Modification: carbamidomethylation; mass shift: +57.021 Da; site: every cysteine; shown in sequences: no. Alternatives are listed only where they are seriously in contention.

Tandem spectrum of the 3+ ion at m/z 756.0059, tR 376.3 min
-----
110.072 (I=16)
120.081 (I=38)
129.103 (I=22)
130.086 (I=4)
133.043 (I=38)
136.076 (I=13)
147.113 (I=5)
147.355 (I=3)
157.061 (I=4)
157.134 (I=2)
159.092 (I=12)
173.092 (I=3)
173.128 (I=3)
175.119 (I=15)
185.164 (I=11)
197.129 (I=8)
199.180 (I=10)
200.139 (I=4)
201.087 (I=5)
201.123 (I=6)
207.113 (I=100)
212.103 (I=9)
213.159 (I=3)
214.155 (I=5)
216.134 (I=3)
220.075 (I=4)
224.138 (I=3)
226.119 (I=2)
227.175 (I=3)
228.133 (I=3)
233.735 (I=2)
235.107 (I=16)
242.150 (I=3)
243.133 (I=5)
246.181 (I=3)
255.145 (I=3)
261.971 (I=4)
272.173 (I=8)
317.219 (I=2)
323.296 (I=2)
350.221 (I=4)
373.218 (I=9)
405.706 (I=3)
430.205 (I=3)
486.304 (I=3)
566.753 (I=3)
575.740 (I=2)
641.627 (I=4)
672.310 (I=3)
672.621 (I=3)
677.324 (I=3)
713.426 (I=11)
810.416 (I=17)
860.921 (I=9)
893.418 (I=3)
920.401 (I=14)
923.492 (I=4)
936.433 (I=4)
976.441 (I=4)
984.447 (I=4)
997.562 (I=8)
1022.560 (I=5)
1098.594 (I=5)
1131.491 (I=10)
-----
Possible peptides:
* SFCSGEDM[+15.9949]THTFHNLLTPR	0.99
Precursor mass error: +0.7 ppm
Explained intensity: 54%
Bonds covered: 9 of 18
Observed mass: 2264.996 Da
Order taken from the database: S1-F2, S4-H10, F12-H13, N14-L15
Peaks accounted for: imm H 110.072; imm F 120.081; imm C(cam) 133.043; y1+ 175.119; int(LL-CO) 199.180; int(NL-CO) 200.139; a2+ 207.113; int(LL) 227.175; int(NL) 228.133; b2+ 235.107; y2-NH3+ 255.145; y2+ 272.173; y3+ 373.218; y4+ 486.304; y6+ 713.426; y16++ 936.433; y8+ 997.562; y9+ 1098.594

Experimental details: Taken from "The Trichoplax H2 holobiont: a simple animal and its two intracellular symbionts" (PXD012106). The specimen is from Trichoplax sp. H2. Sample conditions: material: whole animals. The peptides come from proteins digested with trypsin. Instrument: Q Exactive, HCD.